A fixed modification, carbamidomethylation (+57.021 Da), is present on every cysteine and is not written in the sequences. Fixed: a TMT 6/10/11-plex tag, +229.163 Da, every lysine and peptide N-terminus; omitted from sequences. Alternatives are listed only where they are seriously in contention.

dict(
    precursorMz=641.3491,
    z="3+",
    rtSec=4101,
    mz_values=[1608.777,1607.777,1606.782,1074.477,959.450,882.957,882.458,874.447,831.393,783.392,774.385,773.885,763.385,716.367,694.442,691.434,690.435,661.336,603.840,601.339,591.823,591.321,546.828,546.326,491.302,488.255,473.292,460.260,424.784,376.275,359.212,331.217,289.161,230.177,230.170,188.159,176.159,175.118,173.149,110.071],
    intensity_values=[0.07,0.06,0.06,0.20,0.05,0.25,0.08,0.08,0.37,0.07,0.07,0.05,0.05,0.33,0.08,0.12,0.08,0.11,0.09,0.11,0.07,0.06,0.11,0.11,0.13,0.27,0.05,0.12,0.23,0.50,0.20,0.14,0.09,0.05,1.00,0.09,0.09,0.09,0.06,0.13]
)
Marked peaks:
376.275: y1 +K
491.302: y2 +D
424.784: y3++ +K
546.326: y5++ +QD
603.840: y6++ +D
359.212: b1 +E
488.255: b2 +E
601.339: b3 +L
716.367: b4 +D
831.393: b5 +D
959.450: b6 +Q
1074.477: b7 +D
773.885: b9++ +KD
473.292: y2-H2O
331.217: a1
460.260: a2
230.170: whole tag
546.828: y5++ isotope
774.385: b9++ isotope
Candidates:
1) EELDDQDKDK (prob. 99%)
Mods: only the fixed ones | Theoretical neutral mass: 1921.0249 Da | Error: +0.3 ppm | Matched intensity: 69% | Backbone bonds with an ion: 9 of 9 | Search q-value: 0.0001 | From protein: Thyroid hormone receptor-associated protein 3 (THRAP3, A0A4X1VYM7) | Residues: 429-438 | Measured neutral mass: 1921.025 Da | Residues whose order the peaks leave open: none

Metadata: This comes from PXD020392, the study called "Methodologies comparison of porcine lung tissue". Sample origin: Sus scrofa domesticus. The sample: material: lung tissue; tmt mix: control and hydrogen sulfide inhalation lung samples; fraction: fraction 4. The proteins had been digested by trypsin. These are HCD spectra acquired on Orbitrap Fusion Lumos.